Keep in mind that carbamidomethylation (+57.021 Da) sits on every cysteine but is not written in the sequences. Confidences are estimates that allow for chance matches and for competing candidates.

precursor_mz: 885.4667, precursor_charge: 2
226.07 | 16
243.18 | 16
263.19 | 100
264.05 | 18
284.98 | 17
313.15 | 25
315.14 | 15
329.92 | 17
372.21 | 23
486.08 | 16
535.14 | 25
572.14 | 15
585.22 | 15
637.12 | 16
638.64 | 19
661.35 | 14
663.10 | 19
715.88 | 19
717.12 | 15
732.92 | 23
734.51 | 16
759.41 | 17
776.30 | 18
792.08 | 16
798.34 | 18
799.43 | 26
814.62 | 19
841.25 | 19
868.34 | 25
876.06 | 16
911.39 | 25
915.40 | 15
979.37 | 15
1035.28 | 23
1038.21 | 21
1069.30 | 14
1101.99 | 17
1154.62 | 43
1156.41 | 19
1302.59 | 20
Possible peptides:
- LEEMINELAVAMTAVK(+8), probability 0.80
Observed mass: 1768.919 Da
Marked peaks: 243.18 -> b(2) | 372.21 -> b(3) | 798.34 -> y(8) | 841.25 -> b(7)-H2O | 911.39 -> y(9) | 1154.62 -> y(11)

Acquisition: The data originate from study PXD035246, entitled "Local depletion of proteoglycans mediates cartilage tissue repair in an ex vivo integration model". Organism: Sus scrofa domesticus. Sample conditions: material: articular cartilage explant; medium: SILAC DMEM with 10% dialyzed FBS, heavy arginine and lysine. Digestion of the proteins employed trypsin. Instrument: Orbitrap Fusion Lumos; fragmentation: HCD. MS2 resolution: low (0.5 m/z tolerance).